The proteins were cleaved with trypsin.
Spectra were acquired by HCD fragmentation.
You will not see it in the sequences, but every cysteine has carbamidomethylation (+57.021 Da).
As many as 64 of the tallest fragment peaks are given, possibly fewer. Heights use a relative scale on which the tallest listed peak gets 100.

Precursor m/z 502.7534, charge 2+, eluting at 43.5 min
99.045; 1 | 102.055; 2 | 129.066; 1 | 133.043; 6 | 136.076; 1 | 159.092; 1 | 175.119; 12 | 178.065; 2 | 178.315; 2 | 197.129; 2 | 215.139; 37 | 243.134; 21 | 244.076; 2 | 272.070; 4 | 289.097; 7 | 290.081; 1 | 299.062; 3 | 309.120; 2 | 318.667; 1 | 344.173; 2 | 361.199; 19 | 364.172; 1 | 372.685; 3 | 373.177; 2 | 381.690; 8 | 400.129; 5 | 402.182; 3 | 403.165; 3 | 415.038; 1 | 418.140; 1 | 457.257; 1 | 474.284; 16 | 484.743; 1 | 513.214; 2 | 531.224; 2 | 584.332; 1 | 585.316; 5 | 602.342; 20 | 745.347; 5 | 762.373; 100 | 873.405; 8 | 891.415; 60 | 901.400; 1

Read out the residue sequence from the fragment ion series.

At charge 2+, a precursor m/z of 502.7534 gives a neutral mass of 1003.492 Da.

Reading from the C-terminal end, the y series starts at water plus a proton (19.018):
y1 175.119: +156.101 = R
y2 361.199: +186.080 = W
y3 474.284: +113.085 = L/I
y4 602.342: +128.058 = Q
y5 762.373: +160.031 = C(+57.02)
y6 891.415: +129.042 = E
From the final y ion to the full peptide (MH+): 113.08 = L/I

We read the b series from the N-terminus, starting from a proton (1.007):
b2 243.134: +242.127 = tentatively E + L/I, or K + N, order unknown
b3 403.165: +160.031 = C(+57.02)
b4 531.224: +128.059 = Q
From the end of the b ladder to the whole peptide (MH+, less water): 455.26 = an unread stretch

The matching peptide is IECQLWR; 1003.491 Da is its calculated mass. These steps cannot tell L from I.

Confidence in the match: 99%
Fragment assignments: immonium E at 102.055, immonium C(cam) at 133.043, immonium W at 159.092, y1 at 175.119, a2 at 215.139, b2 at 243.134, internal-EC-H2O at 272.070, internal-CQ at 289.097, internal-EC at 290.081, y2-NH3 at 344.173, y2 at 361.199, y5-NH3^2 at 373.177, y5^2 at 381.690, internal-ECQ-H2O at 400.129, internal-CQL at 402.182, b3 at 403.165, internal-ECQ at 418.140, y3-NH3 at 457.257, y3 at 474.284, b4-H2O at 513.214, b4 at 531.224, y4-H2O at 584.332, y4-NH3 at 585.316, y4 at 602.342, y5-NH3 at 745.347, y5 at 762.373, y6-H2O at 873.405, y6 at 891.415